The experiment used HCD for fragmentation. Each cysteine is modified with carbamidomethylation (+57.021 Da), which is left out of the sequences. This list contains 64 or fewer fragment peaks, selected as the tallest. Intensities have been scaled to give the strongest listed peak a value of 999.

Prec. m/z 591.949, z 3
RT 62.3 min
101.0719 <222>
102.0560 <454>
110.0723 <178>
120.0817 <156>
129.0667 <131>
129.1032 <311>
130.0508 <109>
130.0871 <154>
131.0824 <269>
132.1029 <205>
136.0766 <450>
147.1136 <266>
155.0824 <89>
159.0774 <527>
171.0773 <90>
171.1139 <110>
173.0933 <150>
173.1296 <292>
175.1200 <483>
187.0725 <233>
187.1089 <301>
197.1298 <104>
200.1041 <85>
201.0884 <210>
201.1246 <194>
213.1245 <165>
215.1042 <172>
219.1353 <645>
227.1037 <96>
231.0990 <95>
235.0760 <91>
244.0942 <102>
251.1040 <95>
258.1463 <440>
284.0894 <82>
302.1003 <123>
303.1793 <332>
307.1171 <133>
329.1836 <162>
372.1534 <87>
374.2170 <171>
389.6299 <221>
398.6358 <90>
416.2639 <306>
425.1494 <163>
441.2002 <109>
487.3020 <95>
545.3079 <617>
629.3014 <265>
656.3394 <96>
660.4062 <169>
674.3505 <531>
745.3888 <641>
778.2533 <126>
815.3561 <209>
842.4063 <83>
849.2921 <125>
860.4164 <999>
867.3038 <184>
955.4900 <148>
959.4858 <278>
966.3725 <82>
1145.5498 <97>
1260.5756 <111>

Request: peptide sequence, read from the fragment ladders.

The neutral mass of the precursor (m/z 591.949, 3+) is 1772.825 Da.

The y ladder begins at 19.018 (water plus a proton) and is read from the C-terminus:
y1 175.1200: +156.1022 = R
y2 303.1793: +128.0593 = Q
y3 416.2639: +113.0846 = L/I
y4 545.3079: +129.0440 = E
y5 674.3505: +129.0426 = E
y6 745.3888: +71.0383 = A
y7 860.4164: +115.0276 = D
y8 959.4858: +99.0694 = V
y 1145.5498: +186.0640 = a gap that may be W, or A + D, or E + G (this step gives no order)
y 1260.5756: +115.0258 = D
End of the y ladder to MH+: 513.26 = a stretch that the mass alone does not identify

The b series is read from the N-terminus and starts from a proton (1.007):
b2 159.0774: +158.0701 = a gap that may be A + S, or G + T (this step gives no order)
b3 258.1463: +99.0689 = V
b4 329.1836: +71.0373 = A
b 815.3561: +486.1725 = a stretch that the mass alone does not identify

Between the cleavages of b 329.1836 and y 1260.5756, by the precursor mass: 185.08 = a gap that may be A + N, or G + Q (this step gives no order)

So far the sequence reads (158.0701 Da)VA(185.08 Da)D(186.0640 Da)VDAEELQR, with masses in place of the unread parts. Mass does not tell L from I, so L stands for either.

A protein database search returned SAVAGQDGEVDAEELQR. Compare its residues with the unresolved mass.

- SA: calculated 158.069, observed 158.0701
- GQ: calculated 185.080, observed 185.08
- GE: calculated 186.064, observed 186.0640
Its calculated mass is 1772.818 Da, and the precursor gives 1772.825.

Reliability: near certain, 99%
Explained peaks: y7 at 860.42, y6 at 745.39, y4 at 545.31, y5 at 674.35, b2 at 159.08, y1 at 175.12, imm. E at 102.06, b3 at 258.15, y2 at 303.18, y3 at 416.26, internal-VD-28 at 187.11, y8 at 959.49, a2 at 131.08, internal-GE at 187.07, imm. Q at 101.07, internal-AE at 201.09, b9 at 815.36, internal-VD at 215.10, b4 at 329.18, internal-AE-28 at 173.09, internal-AG at 129.07, internal-DGE at 302.10, y11 at 1260.58, internal-AV at 171.11, internal-QD at 244.09, y10 at 1145.55, y5-18 at 656.34, internal-AGQD at 372.15, y7-18 at 842.41, internal-DGE-18 at 284.09